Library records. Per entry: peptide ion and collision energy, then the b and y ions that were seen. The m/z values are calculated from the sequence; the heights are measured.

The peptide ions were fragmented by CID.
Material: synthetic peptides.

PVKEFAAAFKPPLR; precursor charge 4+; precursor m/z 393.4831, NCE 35
x:163.115; y:1; ann:b3++
x:175.119; y:4; ann:y1
x:193.132; y:2; ann:y3++
x:197.128; y:5; ann:b2
x:204.139; y:1; ann:y5+++
x:227.637; y:1; ann:b4++
x:241.658; y:100; ann:y4++
x:253.162; y:1; ann:y6+++
x:276.841; y:4; ann:y7+++
x:288.203; y:3; ann:y2
x:300.520; y:5; ann:y8+++
x:301.171; y:9; ann:b5++
x:305.705; y:4; ann:y5++
x:324.199; y:4; ann:y9+++
x:325.223; y:3; ann:b3
x:336.689; y:18; ann:b6++
x:363.875; y:11; ann:b10+++
x:372.208; y:9; ann:b7++
x:373.222; y:4; ann:y10+++
x:379.240; y:12; ann:y6++
x:385.256; y:56; ann:y3
x:396.225; y:1; ann:b11+++
x:407.727; y:7; ann:b8++
x:414.758; y:19; ann:y7++
x:416.236; y:1; ann:y11+++
x:428.576; y:2; ann:b12+++
x:450.277; y:49; ann:y8++
x:454.266; y:5; ann:b4
x:458.935; y:27; ann:y12+++
x:466.271; y:1; ann:b13+++
x:481.261; y:13; ann:b9++
x:482.309; y:94; ann:y4
x:485.795; y:21; ann:y9++
x:491.957; y:30; ann:y13+++
x:545.308; y:12; ann:b10++
x:559.329; y:5; ann:y10++
x:593.835; y:1; ann:b11++
x:601.334; y:4; ann:b5
x:610.404; y:3; ann:y5
x:623.851; y:10; ann:y11++
x:642.361; y:1; ann:b12++
x:672.372; y:7; ann:b6
x:687.898; y:1; ann:y12++
x:737.432; y:1; ann:y13++
x:743.409; y:5; ann:b7
x:757.472; y:1; ann:y6
x:814.446; y:13; ann:b8
x:828.509; y:1; ann:y7
x:961.514; y:11; ann:b9

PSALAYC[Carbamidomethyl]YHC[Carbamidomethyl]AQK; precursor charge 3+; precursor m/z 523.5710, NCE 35
x:147.113; y:1; ann:y1
x:185.092; y:7; ann:b2
x:256.129; y:7; ann:b3
x:275.171; y:1; ann:y2
x:322.153; y:3; ann:y5++
x:346.208; y:2; ann:y3
x:369.213; y:4; ann:b4
x:403.684; y:2; ann:y6++
x:440.250; y:6; ann:b5
x:483.700; y:9; ann:y7++
x:506.239; y:19; ann:y4
x:532.237; y:3; ann:b9++
x:565.231; y:15; ann:y8++
x:600.750; y:43; ann:y9++
x:603.314; y:3; ann:b6
x:612.252; y:2; ann:b10++
x:643.298; y:9; ann:y5
x:647.771; y:5; ann:b11++
x:657.292; y:38; ann:y10++
x:692.810; y:99; ann:y11++
x:711.800; y:11; ann:b12++
x:736.326; y:100; ann:y12++
x:763.344; y:3; ann:b7
x:806.361; y:8; ann:y6
x:926.408; y:2; ann:b8
x:966.392; y:5; ann:y7
x:1063.467; y:1; ann:b9
x:1129.455; y:2; ann:y8
x:1200.492; y:1; ann:y9
x:1223.497; y:1; ann:b10
x:1294.534; y:1; ann:b11

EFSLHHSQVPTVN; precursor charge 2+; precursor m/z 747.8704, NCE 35
x:232.129; y:2; ann:y2
x:277.118; y:1; ann:b2
x:333.177; y:1; ann:y3
x:364.150; y:1; ann:b3
x:376.180; y:1; ann:b6++
x:419.696; y:1; ann:b7++
x:430.230; y:48; ann:y4
x:441.227; y:1; ann:y8++
x:477.234; y:1; ann:b4
x:509.757; y:2; ann:y9++
x:529.298; y:10; ann:y5
x:533.259; y:3; ann:b9++
x:566.299; y:1; ann:y10++
x:581.786; y:6; ann:b10++
x:609.815; y:3; ann:y11++
x:614.293; y:24; ann:b5
x:632.309; y:14; ann:b11++
x:657.357; y:3; ann:y6
x:681.844; y:55; ann:b12++
x:683.349; y:11; ann:y12++
x:838.384; y:2; ann:b7
x:881.448; y:2; ann:y8
x:966.443; y:8; ann:b8
x:1018.506; y:3; ann:y9
x:1065.511; y:100; ann:b9
x:1131.591; y:1; ann:y10
x:1162.564; y:1; ann:b10
x:1218.623; y:1; ann:y11
x:1263.612; y:11; ann:b11
x:1362.680; y:1; ann:b12
x:1365.691; y:1; ann:y12

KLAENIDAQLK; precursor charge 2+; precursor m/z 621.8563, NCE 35
x:242.186; y:9; ann:b2
x:260.197; y:12; ann:y2
x:313.223; y:6; ann:b3
x:388.255; y:4; ann:y3
x:392.714; y:1; ann:b7++
x:401.227; y:1; ann:y7++
x:428.232; y:7; ann:b8++
x:442.266; y:11; ann:b4
x:459.293; y:83; ann:y4
x:465.748; y:1; ann:y8++
x:492.261; y:3; ann:b9++
x:501.267; y:1; ann:y9++
x:548.803; y:3; ann:b10++
x:556.309; y:3; ann:b5
x:557.809; y:3; ann:y10++
x:574.320; y:29; ann:y5
x:669.393; y:9; ann:b6
x:687.404; y:14; ann:y6
x:784.420; y:76; ann:b7
x:801.446; y:44; ann:y7
x:855.457; y:12; ann:b8
x:930.489; y:26; ann:y8
x:983.516; y:31; ann:b9
x:1001.526; y:100; ann:y9
x:1096.600; y:29; ann:b10
x:1114.610; y:67; ann:y10

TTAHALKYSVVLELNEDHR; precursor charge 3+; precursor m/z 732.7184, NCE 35
x:206.103; y:1; ann:b4++
x:241.622; y:1; ann:b5++
x:274.140; y:5; ann:b3
x:298.164; y:3; ann:b6++
x:312.178; y:26; ann:y2
x:362.211; y:2; ann:b7++
x:392.191; y:11; ann:y6++
x:411.199; y:9; ann:b4
x:427.205; y:15; ann:y3
x:456.712; y:7; ann:y7++
x:482.236; y:10; ann:b5
x:487.259; y:16; ann:b9++
x:513.254; y:13; ann:y8++
x:536.793; y:5; ann:b10++
x:556.247; y:14; ann:y4
x:586.327; y:16; ann:b11++
x:595.320; y:19; ann:b6
x:642.869; y:17; ann:b12++
x:655.839; y:10; ann:y11++
x:670.290; y:32; ann:y5
x:707.390; y:15; ann:b13++
x:723.415; y:100; ann:b7
x:737.370; y:1; ann:y12++
x:763.932; y:3; ann:b14++
x:783.374; y:31; ann:y6
x:801.418; y:4; ann:y13++
x:820.954; y:7; ann:b15++
x:857.960; y:14; ann:y14++
x:885.475; y:9; ann:b16++
x:886.478; y:5; ann:b8
x:912.417; y:34; ann:y7
x:942.989; y:8; ann:b17++
x:962.008; y:23; ann:y16++
x:973.510; y:16; ann:b9
x:997.526; y:11; ann:y17++
x:1011.518; y:6; ann:b18++
x:1025.501; y:23; ann:y8
x:1072.579; y:5; ann:b10
x:1124.569; y:9; ann:y9
x:1171.647; y:12; ann:b11
x:1223.638; y:1; ann:y10
x:1284.731; y:4; ann:b12
x:1310.670; y:1; ann:y11
x:1413.774; y:3; ann:b13

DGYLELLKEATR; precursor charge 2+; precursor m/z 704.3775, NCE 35
x:276.167; y:2; ann:y2
x:336.119; y:14; ann:b3
x:347.204; y:11; ann:y3
x:359.216; y:1; ann:y6++
x:415.758; y:3; ann:y7++
x:449.203; y:4; ann:b4
x:476.246; y:31; ann:y4
x:480.280; y:5; ann:y8++
x:531.279; y:1; ann:b9++
x:536.822; y:17; ann:y9++
x:566.798; y:1; ann:b10++
x:578.246; y:8; ann:b5
x:604.341; y:44; ann:y5
x:617.322; y:1; ann:b11++
x:618.353; y:12; ann:y10++
x:646.864; y:100; ann:y11++
x:691.330; y:9; ann:b6
x:717.425; y:38; ann:y6
x:804.414; y:8; ann:b7
x:830.509; y:44; ann:y7
x:932.509; y:1; ann:b8
x:959.552; y:40; ann:y8
x:1061.551; y:8; ann:b9
x:1072.636; y:12; ann:y9
x:1132.589; y:2; ann:b10
x:1233.636; y:2; ann:b11
x:1235.699; y:1; ann:y10

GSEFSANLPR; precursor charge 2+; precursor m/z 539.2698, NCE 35
x:175.119; y:4; ann:y1
x:272.172; y:100; ann:y2
x:274.103; y:7; ann:b3
x:329.188; y:1; ann:y6++
x:385.256; y:24; ann:y3
x:402.722; y:1; ann:y7++
x:421.172; y:17; ann:b4
x:467.243; y:15; ann:y8++
x:499.299; y:24; ann:y4
x:508.204; y:17; ann:b5
x:570.336; y:29; ann:y5
x:579.241; y:11; ann:b6
x:657.368; y:52; ann:y6
x:693.284; y:7; ann:b7
x:804.436; y:34; ann:y7
x:806.368; y:38; ann:b8
x:903.421; y:1; ann:b9
x:933.479; y:2; ann:y8

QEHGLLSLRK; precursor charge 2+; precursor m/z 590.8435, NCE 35
x:258.108; y:4; ann:b2
x:283.140; y:1; ann:b5++
x:303.214; y:7; ann:y2
x:365.253; y:4; ann:y6++
x:383.198; y:2; ann:b7++
x:393.763; y:2; ann:y7++
x:395.167; y:6; ann:b3
x:416.298; y:5; ann:y3
x:452.189; y:8; ann:b4
x:462.293; y:94; ann:y8++
x:503.330; y:28; ann:y4
x:517.791; y:100; ann:b9++
x:526.814; y:52; ann:y9++
x:565.273; y:9; ann:b5
x:616.414; y:21; ann:y5
x:678.357; y:5; ann:b6
x:729.498; y:9; ann:y6
x:765.389; y:5; ann:b7
x:786.520; y:27; ann:y7
x:878.473; y:2; ann:b8
x:923.578; y:24; ann:y8
x:1034.574; y:10; ann:b9
x:1052.621; y:10; ann:y9

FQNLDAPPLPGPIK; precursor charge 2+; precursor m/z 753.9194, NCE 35
x:260.197; y:1; ann:y2
x:276.134; y:8; ann:b2
x:357.250; y:1; ann:y3
x:361.234; y:1; ann:y7++
x:390.177; y:6; ann:b3
x:409.760; y:1; ann:y8++
x:414.271; y:3; ann:y4
x:445.279; y:1; ann:y9++
x:503.261; y:9; ann:b4
x:511.324; y:46; ann:y5
x:559.334; y:1; ann:y11++
x:616.356; y:1; ann:y12++
x:618.288; y:14; ann:b5
x:624.408; y:1; ann:y6
x:680.385; y:2; ann:y13++
x:689.325; y:35; ann:b6
x:721.461; y:4; ann:y7
x:786.378; y:1; ann:b7
x:818.513; y:100; ann:y8
x:883.431; y:1; ann:b8
x:889.551; y:28; ann:y9
x:996.515; y:32; ann:b9
x:1004.578; y:37; ann:y10
x:1093.568; y:1; ann:b10
x:1117.662; y:7; ann:y11
x:1150.589; y:1; ann:b11
x:1231.704; y:19; ann:y12
x:1247.642; y:1; ann:b12
x:1359.763; y:1; ann:y13
x:1360.726; y:4; ann:b13

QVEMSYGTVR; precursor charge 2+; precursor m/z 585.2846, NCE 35
x:175.119; y:3; ann:y1
x:228.134; y:9; ann:b2
x:274.187; y:12; ann:y2
x:298.164; y:1; ann:y5++
x:357.177; y:7; ann:b3
x:375.235; y:10; ann:y3
x:407.200; y:7; ann:y7++
x:432.257; y:78; ann:y4
x:488.217; y:5; ann:b4
x:521.255; y:2; ann:y9++
x:595.320; y:66; ann:y5
x:682.352; y:100; ann:y6
x:738.313; y:2; ann:b6
x:795.334; y:2; ann:b7
x:813.392; y:35; ann:y7
x:896.382; y:1; ann:b8
x:942.435; y:52; ann:y8
x:995.450; y:2; ann:b9
x:1041.503; y:3; ann:y9

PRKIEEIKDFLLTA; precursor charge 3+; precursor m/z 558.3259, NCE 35
x:191.103; y:10; ann:y2
x:248.174; y:1; ann:b4++
x:254.161; y:1; ann:b2
x:304.187; y:1; ann:y3
x:312.695; y:1; ann:b5++
x:377.216; y:2; ann:b6++
x:382.256; y:1; ann:b3
x:404.234; y:1; ann:y7++
x:417.271; y:1; ann:y4
x:433.758; y:4; ann:b7++
x:460.776; y:1; ann:y8++
x:495.340; y:12; ann:b4
x:497.806; y:3; ann:b8++
x:525.297; y:1; ann:y9++
x:555.319; y:1; ann:b9++
x:564.339; y:1; ann:y5
x:624.383; y:2; ann:b5
x:628.854; y:4; ann:b10++
x:646.361; y:1; ann:y11++
x:679.366; y:6; ann:y6
x:685.396; y:17; ann:b11++
x:710.408; y:1; ann:y12++
x:741.938; y:100; ann:b12++
x:753.425; y:2; ann:b6
x:788.459; y:1; ann:y13++
x:792.461; y:11; ann:b13++
x:807.461; y:1; ann:y7
x:866.509; y:3; ann:b7
x:920.545; y:1; ann:y8
x:994.604; y:1; ann:b8
x:1049.588; y:1; ann:y9
x:1109.631; y:1; ann:b9
x:1178.630; y:1; ann:y10
x:1256.700; y:1; ann:b10

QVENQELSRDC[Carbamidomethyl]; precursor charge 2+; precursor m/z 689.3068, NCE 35
x:228.134; y:4; ann:b2
x:294.075; y:22; ann:y2
x:357.177; y:4; ann:b3
x:390.171; y:1; ann:y6++
x:450.177; y:41; ann:y3
x:454.201; y:5; ann:y7++
x:471.220; y:5; ann:b4
x:511.222; y:8; ann:y8++
x:537.209; y:100; ann:y4
x:542.773; y:4; ann:b9++
x:575.743; y:7; ann:y9++
x:599.278; y:4; ann:b5
x:600.286; y:25; ann:b10++
x:625.278; y:2; ann:y10++
x:650.293; y:53; ann:y5
x:728.321; y:6; ann:b6
x:779.335; y:42; ann:y6
x:841.405; y:11; ann:b7
x:907.394; y:16; ann:y7
x:928.437; y:6; ann:b8
x:1021.437; y:21; ann:y8
x:1084.538; y:17; ann:b9
x:1150.479; y:36; ann:y9
x:1199.565; y:11; ann:b10
x:1249.548; y:1; ann:y10

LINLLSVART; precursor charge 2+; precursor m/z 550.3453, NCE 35
x:227.175; y:6; ann:b2
x:267.156; y:1; ann:y5++
x:276.167; y:8; ann:y2
x:341.218; y:10; ann:b3
x:347.204; y:14; ann:y3
x:380.240; y:1; ann:y7++
x:437.261; y:5; ann:y8++
x:446.272; y:12; ann:y4
x:454.302; y:19; ann:b4
x:490.816; y:100; ann:b9++
x:493.803; y:1; ann:y9++
x:533.304; y:35; ann:y5
x:567.386; y:15; ann:b5
x:646.388; y:20; ann:y6
x:654.419; y:7; ann:b6
x:753.487; y:3; ann:b7
x:759.472; y:5; ann:y7
x:824.524; y:4; ann:b8
x:873.515; y:20; ann:y8
x:980.625; y:5; ann:b9
x:986.599; y:1; ann:y9